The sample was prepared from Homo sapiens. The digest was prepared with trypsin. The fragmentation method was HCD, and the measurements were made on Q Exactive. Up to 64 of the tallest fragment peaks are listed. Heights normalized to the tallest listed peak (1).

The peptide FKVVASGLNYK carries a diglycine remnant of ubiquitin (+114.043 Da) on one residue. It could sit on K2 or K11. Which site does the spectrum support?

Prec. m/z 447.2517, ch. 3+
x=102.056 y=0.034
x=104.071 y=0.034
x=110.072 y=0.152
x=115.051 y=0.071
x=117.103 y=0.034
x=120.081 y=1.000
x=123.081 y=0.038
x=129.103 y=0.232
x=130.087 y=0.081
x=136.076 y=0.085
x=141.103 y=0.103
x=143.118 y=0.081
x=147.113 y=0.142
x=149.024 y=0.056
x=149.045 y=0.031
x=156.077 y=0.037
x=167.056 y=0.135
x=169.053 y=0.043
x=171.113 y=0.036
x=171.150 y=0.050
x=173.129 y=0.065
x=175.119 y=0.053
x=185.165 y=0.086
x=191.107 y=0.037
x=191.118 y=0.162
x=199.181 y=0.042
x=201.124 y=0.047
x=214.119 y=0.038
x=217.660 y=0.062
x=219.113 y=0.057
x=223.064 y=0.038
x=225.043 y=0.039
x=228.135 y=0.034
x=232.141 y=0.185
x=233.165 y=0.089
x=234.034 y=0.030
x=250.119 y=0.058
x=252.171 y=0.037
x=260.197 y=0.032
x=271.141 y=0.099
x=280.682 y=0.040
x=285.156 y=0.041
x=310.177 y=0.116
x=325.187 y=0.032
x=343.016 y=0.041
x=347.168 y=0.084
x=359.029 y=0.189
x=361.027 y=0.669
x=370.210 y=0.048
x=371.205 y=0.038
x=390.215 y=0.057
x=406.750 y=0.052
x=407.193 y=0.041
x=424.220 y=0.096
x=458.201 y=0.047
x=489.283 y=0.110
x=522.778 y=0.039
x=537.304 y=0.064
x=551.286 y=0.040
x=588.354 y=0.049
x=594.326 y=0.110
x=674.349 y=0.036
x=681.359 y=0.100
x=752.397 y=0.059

y1 at 147.113, y2 at 310.177 and y5 at 594.326: consistent with K2, not with K11. Position of the modification: K2. Written out: FK[+114.0429]VVASGLNYK.

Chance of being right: 0.99
Ion assignments: imm(F) (120.081); y1-H2O (129.103); y1-NH3 (130.087); imm(Y) (136.076); y1 (147.113); internal-GLN (285.156); y2 (310.177); b2 (390.215); y3-NH3 (407.193); y3 (424.220); b3 (489.283); y4 (537.304); b4 (588.354); y5 (594.326); y6 (681.359); y7 (752.397)